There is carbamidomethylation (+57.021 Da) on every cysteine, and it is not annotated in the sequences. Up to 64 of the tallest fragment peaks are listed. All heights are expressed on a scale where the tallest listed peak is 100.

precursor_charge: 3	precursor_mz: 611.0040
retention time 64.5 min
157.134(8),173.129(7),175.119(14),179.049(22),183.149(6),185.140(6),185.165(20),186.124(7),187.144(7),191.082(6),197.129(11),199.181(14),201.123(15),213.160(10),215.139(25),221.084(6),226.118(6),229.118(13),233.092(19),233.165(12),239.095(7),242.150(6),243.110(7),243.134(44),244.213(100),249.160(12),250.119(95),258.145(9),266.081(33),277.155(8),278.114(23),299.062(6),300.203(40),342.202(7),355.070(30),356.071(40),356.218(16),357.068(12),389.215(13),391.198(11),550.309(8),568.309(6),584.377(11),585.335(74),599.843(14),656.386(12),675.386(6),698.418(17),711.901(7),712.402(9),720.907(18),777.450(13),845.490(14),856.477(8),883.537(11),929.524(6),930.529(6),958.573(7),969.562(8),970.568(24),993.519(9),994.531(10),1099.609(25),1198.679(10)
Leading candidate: NYLELVESGKIPVNQK
Conf.: confident
Also possible: none
Elemental formula: C82H135N21O26; Monoisotopic mass: 1829.9887 Da; Error: +0.8 ppm; Intensity explained: 39%; Cleavages seen: 10 of 15; From protein: Proteasome regulatory subunit, putative (EHI_030170, C4M451); Residues: 216-231; Order taken from the database: N1-Y2, G9-K10, P12-V13, N14-K16
Marked peaks: a2 (250.12) | y2-17 (258.15) | b2 (278.11) | int(ELV) (342.20) | int(LEL) (356.22) | y3 (389.22) | b3 (391.20) | y10^2 (550.31) | y5-17 (568.31) | y5 (585.34) | y11^2 (599.84) | y12^2 (656.39) | y6 (698.42) | y13-18^2 (711.90) | y13-18^2 M+1 (712.40) | y13^2 (720.91) | y14^2 (777.45) | y8 (883.54) | y9 (970.57) | y10 (1099.61) | y11 (1198.68)

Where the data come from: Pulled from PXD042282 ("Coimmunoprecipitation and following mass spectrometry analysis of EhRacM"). The analysed material came from Entamoeba histolytica HM-1:IMSS. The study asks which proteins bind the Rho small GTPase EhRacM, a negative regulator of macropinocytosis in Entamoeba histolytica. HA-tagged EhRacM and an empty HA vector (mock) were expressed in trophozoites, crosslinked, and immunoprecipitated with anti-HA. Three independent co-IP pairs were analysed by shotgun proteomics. Conditions of this sample: strain: HM-1:IMSS; material: trophozoites; genotype: empty vector (pEhEx-HA mock); treatment: DSP crosslinking; medium: BIS medium; extract: anti-HA co-immunoprecipitation eluate. Peptides were produced with trypsin as the protease. Source instrument: Orbitrap Fusion Lumos.